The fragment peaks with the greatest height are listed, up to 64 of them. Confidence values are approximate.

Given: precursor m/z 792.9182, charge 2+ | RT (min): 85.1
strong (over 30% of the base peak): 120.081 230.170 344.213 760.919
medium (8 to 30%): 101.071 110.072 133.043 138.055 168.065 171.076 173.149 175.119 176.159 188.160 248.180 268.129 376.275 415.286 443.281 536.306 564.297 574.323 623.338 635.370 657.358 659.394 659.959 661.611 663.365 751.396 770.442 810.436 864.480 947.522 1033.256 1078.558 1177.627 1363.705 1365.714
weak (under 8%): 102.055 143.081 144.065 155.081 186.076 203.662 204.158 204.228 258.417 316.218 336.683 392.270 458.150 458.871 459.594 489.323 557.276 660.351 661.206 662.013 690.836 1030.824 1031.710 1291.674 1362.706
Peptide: (tmt)-NVMM(ox)IQSC(cam)K(tmt) (prob. 0.98)
Mass error: -1.3 ppm | Share of listed intensity explained: 53% | Cleavages seen: 8 of 8 | Organism: Mus musculus | Measured neutral mass: 1583.822 Da | Order taken from the database: none
Peak annotations:
376.275: y1+
536.306: y2+
623.338: y3+
751.396: y4+
864.480: y5+
344.213: b1+
443.281: b2+
574.323: b3+
947.522: y6-CH4SO+
1078.558: y7-CH4SO+
1177.627: y8-CH4SO+
657.358: b4-CH4SO+
770.442: b5-CH4SO+
316.218: a1+
415.286: a2+
760.919: precursor-CH4SO++
101.071: imm. Q
133.043: imm. C(cam)
230.170: intact tag

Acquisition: Sample origin: Mus musculus. Experimental condition: material: primary lung fibroblasts; tmt channels: control, hypoosmotic, hyperosmotic, low temperature, high temperature (duplicates) mixed in one run. Proteins were cut into peptides with trypsin. Spectra were acquired by HCD fragmentation; the instrument was Q Exactive.